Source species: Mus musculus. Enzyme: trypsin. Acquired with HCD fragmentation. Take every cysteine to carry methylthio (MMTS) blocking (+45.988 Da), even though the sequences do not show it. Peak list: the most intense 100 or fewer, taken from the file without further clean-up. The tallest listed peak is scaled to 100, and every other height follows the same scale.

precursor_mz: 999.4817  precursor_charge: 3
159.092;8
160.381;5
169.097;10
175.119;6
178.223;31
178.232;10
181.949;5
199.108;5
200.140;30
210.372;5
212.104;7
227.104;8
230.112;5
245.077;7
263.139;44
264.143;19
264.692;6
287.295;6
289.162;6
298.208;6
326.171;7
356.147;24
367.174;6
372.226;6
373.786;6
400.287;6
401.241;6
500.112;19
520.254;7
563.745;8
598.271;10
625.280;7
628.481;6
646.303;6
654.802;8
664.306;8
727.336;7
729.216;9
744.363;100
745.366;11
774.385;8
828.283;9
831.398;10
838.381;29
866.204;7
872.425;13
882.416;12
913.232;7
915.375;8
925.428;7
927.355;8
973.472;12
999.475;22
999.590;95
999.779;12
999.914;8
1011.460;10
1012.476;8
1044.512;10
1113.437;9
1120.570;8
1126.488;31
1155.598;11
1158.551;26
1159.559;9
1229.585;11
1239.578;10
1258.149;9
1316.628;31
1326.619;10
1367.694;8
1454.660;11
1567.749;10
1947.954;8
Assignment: HMNLEGSIEDLSQLLSANATQPGATENR
How sure: very strong
Mods: none; Theoretical neutral mass: 2995.4305 Da; Error: -2.4 ppm; Matched intensity: 38%; Bond coverage: 17 of 27; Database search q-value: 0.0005; Protein: Nucleolus and neural progenitor protein (Nepro, Q8R2U2); Taxon: Mus musculus; Neutral mass: 2995.423 Da; Order taken from the database: H1-E5, G6-I8, P22-E26
Marked peaks:
y1 175.119
y2 289.162
y7 744.363
y8 872.425
y9 973.472
y10 1044.512
y11 1158.551
y12 1229.585
y13 1316.628
b5 625.280
b8 882.416
b9 1011.460
b10 1126.488
b10²⁺ 563.745
b11 1239.578
b12 1326.619
b13 1454.660
b14 1567.749
y7-NH3 727.336
b12-H2O²⁺ 654.802
int(TQ-H2O) 212.104
int(TQ) 230.112
int(ED) 245.077
y7+i 745.366
y11+i 1159.559